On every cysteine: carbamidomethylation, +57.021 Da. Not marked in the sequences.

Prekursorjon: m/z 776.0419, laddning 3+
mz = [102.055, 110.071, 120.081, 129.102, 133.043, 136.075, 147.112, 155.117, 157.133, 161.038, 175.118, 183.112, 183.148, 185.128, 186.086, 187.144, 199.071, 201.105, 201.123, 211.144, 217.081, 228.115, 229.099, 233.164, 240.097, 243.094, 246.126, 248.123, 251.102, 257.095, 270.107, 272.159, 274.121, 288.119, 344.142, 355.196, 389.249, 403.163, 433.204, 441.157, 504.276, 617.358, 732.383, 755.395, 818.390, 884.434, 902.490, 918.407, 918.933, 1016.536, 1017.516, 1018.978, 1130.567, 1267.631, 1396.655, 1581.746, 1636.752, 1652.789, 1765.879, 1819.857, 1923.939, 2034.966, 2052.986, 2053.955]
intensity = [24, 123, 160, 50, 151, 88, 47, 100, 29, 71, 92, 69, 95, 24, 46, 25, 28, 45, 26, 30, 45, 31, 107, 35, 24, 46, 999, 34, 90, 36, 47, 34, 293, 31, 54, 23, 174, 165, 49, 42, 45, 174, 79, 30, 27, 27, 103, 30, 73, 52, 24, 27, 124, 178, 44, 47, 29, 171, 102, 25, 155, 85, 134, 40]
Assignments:
246.126 → a2
274.121 → b2
1267.631 → y11
389.249 → y3
617.358 → y5
1652.789 → y15
403.163 → b3
1923.939 → y18
133.043 → a1
2052.986 → y19
1130.567 → y10
110.071 → immonium H
902.490 → y8
1765.879 → y16
175.118 → y1
2034.966 → y19-H2O
732.383 → y6
344.142 → internal-DID
1016.536 → y9
1581.746 → y14
270.107 → internal-ESA-H2O
186.086 → internal-AN
217.081 → internal-ES
504.276 → y4
272.159 → internal-SAI
288.119 → internal-ESA
157.133 → internal-AI-CO
199.071 → internal-ES-H2O
818.390 → y15-NH3(2+)
185.128 → internal-AI
102.055 → immonium E
Ranking:
#1 CLESAIANAEHNNGLDIDTLR [99%]
PTMs: only the fixed ones
Molecular formula: C95H156N30O36S
Calculated monoisotopic mass: 2325.1019 Da
Explained intensity: 70%
Bond coverage: 14 of 20
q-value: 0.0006

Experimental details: Proteolysis: trypsin. Instrument | Q Exactive. Fragment m/z values are singly charged equivalents where a charge could be assigned, and as recorded otherwise.